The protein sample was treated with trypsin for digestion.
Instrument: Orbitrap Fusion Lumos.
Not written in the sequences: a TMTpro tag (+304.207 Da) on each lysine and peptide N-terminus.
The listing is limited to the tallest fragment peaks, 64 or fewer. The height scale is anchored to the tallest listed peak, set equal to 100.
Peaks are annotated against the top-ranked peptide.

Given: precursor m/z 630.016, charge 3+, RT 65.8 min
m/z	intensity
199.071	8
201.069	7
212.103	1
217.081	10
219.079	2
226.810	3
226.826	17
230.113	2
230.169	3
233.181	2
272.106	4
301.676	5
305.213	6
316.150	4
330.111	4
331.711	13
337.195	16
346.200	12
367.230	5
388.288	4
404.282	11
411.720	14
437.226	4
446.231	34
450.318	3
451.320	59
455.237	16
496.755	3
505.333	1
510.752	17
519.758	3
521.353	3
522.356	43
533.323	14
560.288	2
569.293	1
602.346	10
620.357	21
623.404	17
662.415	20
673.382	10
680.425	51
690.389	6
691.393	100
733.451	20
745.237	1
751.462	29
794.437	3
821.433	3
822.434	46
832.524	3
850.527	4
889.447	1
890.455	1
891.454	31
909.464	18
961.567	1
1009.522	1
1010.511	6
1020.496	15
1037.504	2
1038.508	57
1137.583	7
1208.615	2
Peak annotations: y1 +K (451.320); y2 +A (522.356); y3 +T (623.404); y4 +G (680.425); y5 +A (751.462); y6 +V (850.527); b1 +V (404.282); b2 +E (533.323); b3 +S (620.357); b4 +A (691.393); b5 +M (822.434); b6 +S (909.464); b7 +Q(+0.98) (1038.508); b8 +V (1137.583); b9 +A (1208.615); y4-H2O (662.415); y4-H2O++ (331.711); y5-H2O (733.451); y5-H2O++ (367.230); y6-H2O (832.524); y7-H2O (961.567); b3-H2O (602.346); b4-H2O (673.382); b6-H2O (891.454); b7-H2O (1020.496); a2 (505.333); a5 (794.437); a7 (1010.511); int. ES-H2O (199.071); int. MS-H2O (201.069); int. AGT-H2O (212.103); int. ES (217.081); int. MS (219.079); int. AGT (230.113); int. SQ(+0.98)V (316.150); cleaved tag (305.213)
Match: VESAMSQ(+0.98)VAGTAK (99%)
Mods: deamidation on Q7
Chemical formula: C68[13C]14H140N16[15N]4O27S
Theoretical neutral mass: 1887.0269 Da
Order not fixed by the main ion series: none